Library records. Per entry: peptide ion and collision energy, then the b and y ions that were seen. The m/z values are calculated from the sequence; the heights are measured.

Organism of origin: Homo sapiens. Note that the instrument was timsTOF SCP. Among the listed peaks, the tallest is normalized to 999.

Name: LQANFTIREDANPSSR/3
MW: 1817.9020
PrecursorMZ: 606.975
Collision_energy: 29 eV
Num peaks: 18
242.150 430 b2
313.187 299 b3
349.183 303 y3
427.230 160 b4
446.236 33 y4
472.769 266 b8++
516.247 460 y9++
560.279 310 y5
572.789 449 y10++
623.313 383 y11++
631.316 153 y6
687.344 481 b12++
696.847 324 y12++
753.868 314 y13++
779.386 310 b14++
788.430 77 b7
789.387 999 y14++
853.416 510 y15++

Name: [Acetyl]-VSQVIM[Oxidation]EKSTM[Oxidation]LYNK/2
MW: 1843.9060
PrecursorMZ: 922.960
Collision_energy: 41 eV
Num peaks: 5
456.245 459 b4
716.365 650 b6
785.386 520 y6
872.418 869 y7
1060.534 999 b9

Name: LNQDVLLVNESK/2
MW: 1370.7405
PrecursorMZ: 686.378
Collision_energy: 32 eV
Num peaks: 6
228.134 670 b2
570.288 999 b5
683.372 541 b6
689.383 754 y6
802.467 690 y7
1144.621 245 y10

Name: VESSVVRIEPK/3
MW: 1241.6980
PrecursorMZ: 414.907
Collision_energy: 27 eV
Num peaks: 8
244.166 357 y2
507.801 868 y9++
642.393 715 y5
741.462 605 y6
840.530 773 y7
927.562 999 y8
999.547 452 b9
1014.594 452 y9

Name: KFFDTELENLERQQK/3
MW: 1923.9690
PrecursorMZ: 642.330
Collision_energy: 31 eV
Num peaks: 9
276.171 999 b2
403.230 406 y3
441.224 468 b7++
458.254 986 y7++
688.374 593 y5
825.410 500 y13++
825.910 924 b13++
898.944 462 y14++
915.501 362 y7

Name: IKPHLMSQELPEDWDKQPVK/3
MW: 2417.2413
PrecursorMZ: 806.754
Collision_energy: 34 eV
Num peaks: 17
242.186 522 b2
343.234 390 y3
471.293 661 y4
508.264 304 y8++
532.781 582 b9++
589.324 635 b10++
589.382 642 b5
621.312 741 y10++
702.371 999 b12++
759.885 602 b13++
806.404 668 y13++
807.455 60 b7
1064.556 602 b9
1089.038 397 y18++
1153.086 132 y19++
1177.640 324 b10
1518.762 476 b13

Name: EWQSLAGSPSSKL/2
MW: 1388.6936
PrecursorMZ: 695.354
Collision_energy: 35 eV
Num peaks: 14
260.197 562 y2
434.261 496 y4
444.188 681 b3
531.220 734 b4
531.314 589 y5
618.346 556 y6
644.304 390 b5
675.367 490 y7
715.341 199 b6
746.404 999 y8
772.362 390 b7
859.488 291 y9
946.520 576 y10
1074.579 132 y11

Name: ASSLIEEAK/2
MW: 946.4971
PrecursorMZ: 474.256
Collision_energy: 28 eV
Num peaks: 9
347.193 818 y3
472.277 999 b5
476.235 825 y4
589.319 630 y5
601.319 644 b6
702.403 724 y6
730.362 760 b7
789.435 391 y7
876.467 398 y8

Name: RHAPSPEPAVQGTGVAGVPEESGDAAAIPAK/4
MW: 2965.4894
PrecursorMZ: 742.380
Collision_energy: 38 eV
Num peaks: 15
315.203 619 y3
436.722 535 b8++
499.324 661 y5
521.775 492 b10++
549.289 711 b5
585.804 999 b11++
693.350 415 b14++
741.875 788 y16++
742.884 450 b15++
756.425 253 y8
775.385 70 b7
778.402 626 b16++
806.913 633 b17++
856.447 886 b18++
943.474 289 b9

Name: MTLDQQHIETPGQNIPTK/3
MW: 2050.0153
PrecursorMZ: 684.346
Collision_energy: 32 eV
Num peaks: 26
233.095 403 b2
345.213 391 y3
346.180 286 b3
427.740 301 y8++
461.206 241 b4
478.264 301 y9++
484.237 223 b8++
548.758 298 b9++
572.340 226 y5
589.265 277 b5
599.282 523 b10++
667.857 376 y12++
700.399 280 y6
717.324 147 b6
757.420 286 y7
795.915 283 y14++
853.429 295 y15++
853.912 641 b15++
854.383 280 b7
854.473 232 y8
902.438 346 b16++
909.971 265 y16++
955.521 211 y9
960.495 999 y17++
1084.563 190 y10
1197.647 165 y11

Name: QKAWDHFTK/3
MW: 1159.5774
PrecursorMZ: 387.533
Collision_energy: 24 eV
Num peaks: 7
266.648 956 y4++
395.229 529 y3
507.743 751 b8++
514.277 999 b4
532.288 888 y4
629.304 546 b5
766.363 623 b6

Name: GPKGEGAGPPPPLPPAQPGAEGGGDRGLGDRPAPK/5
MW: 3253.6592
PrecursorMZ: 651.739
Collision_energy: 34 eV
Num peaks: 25
299.153 684 b7++
376.190 999 b9++
412.255 160 y4
424.717 350 b10++
469.241 619 b5
473.243 684 b11++
526.262 764 b6
568.357 500 y5
578.311 784 b13++
597.299 724 b7
626.838 290 b14++
654.321 779 b8
676.855 669 y14++
710.883 524 b16++
741.376 305 y15++
751.373 245 b9
805.406 165 y17++
853.932 445 y18++
887.468 539 b20++
953.480 430 y20++
1002.006 325 y21++
1050.533 50 y22++
1155.601 375 y24++
1155.616 515 b13
1393.720 105 y30++